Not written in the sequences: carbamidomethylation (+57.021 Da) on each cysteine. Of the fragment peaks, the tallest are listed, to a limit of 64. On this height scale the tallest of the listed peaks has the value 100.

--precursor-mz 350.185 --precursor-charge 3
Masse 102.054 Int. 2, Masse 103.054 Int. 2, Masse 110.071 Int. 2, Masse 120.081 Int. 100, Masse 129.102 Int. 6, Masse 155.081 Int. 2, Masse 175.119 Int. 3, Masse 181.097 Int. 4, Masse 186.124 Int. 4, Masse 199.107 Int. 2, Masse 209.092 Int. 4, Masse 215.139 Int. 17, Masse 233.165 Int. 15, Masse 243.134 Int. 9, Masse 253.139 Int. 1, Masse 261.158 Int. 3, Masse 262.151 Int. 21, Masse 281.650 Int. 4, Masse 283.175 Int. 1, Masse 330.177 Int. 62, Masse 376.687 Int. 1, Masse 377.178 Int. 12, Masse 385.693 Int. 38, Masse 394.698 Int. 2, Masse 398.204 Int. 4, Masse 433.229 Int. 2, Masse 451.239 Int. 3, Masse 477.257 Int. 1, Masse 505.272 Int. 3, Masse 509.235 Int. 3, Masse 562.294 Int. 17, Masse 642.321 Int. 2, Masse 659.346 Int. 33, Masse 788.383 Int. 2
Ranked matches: {"FLEPGKN[Deamidated]SR": 0.99}
Mods: deamidation on N7
Calculated mass: 1047.5349 Da
Explained intensity: 93%
Protein match: Steroid 21-hydroxylase (CYP21A2, P08686)
Protein positions: 410-418
Species: Homo sapiens
Precursor neutral mass: 1047.533 Da
Ions assigned: y1 (175.119), y2 (262.151), y3 (377.178), y4 (505.272), y4^2 (253.139), y5 (562.294), y5^2 (281.650), y6 (659.346), y6^2 (330.177), y7 (788.383), y7^2 (394.698), y8^2 (451.239), b2 (261.158), y6-NH3 (642.321), b7-NH3^2 (385.693), a2 (233.165), int. PG (155.081), int. GK (186.124), int. LE-CO (215.139), int. LE (243.134), int. PGK (283.175), int. PGKN[Deamidated] (398.204), E immonium (102.054), F immonium (120.081)

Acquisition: Organism: Homo sapiens. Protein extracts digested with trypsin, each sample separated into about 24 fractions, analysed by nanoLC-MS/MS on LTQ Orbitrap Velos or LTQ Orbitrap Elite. Digestion: trypsin. Spectra were acquired by HCD fragmentation.